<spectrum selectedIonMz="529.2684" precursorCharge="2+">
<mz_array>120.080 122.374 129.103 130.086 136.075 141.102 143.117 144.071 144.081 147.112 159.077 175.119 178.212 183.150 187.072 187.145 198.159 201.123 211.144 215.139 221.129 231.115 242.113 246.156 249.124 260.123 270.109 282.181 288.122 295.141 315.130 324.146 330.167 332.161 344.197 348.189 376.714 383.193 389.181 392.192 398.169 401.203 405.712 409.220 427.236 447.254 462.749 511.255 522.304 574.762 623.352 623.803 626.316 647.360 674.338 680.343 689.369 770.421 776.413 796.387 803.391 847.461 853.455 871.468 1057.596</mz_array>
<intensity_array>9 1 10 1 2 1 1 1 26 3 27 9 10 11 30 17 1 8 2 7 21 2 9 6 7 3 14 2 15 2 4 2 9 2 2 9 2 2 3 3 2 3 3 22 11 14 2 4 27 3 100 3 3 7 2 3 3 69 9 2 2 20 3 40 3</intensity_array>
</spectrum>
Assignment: DATFTLYAR (0.99)
Modified residues: none
Chemical formula: C48H72N12O15
Theoretical neutral mass: 1056.5240 Da
Precursor error: -1.7 ppm
Matched intensity: 68%
Bonds covered: 7 of 8
Measured neutral mass: 1056.522 Da
Order taken from the database: D1-A2
Ion assignments: 120.080 immonium F, 136.075 immonium Y, 159.077 a2, 175.119 y1, 187.072 b2, 187.145 internal TL-CO, 215.139 internal TL, 221.129 internal TF-CO, 231.115 internal TF-H2O, 246.156 y2, 249.124 internal TF, 260.123 a3, 270.109 b3-H2O, 288.122 b3, 392.192 y3-NH3, 409.220 y3, 427.236 y7-H2O^2, 462.749 y8-H2O^2, 522.304 y4, 623.352 y5, 770.421 y6, 853.455 y7-H2O, 871.468 y7

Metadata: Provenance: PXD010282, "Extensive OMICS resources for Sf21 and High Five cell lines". The study's record names Spodoptera frugiperda and Trichoplusia ni. Cleaved with trypsin. Charge deconvolution was applied to those fragments whose charge was readable.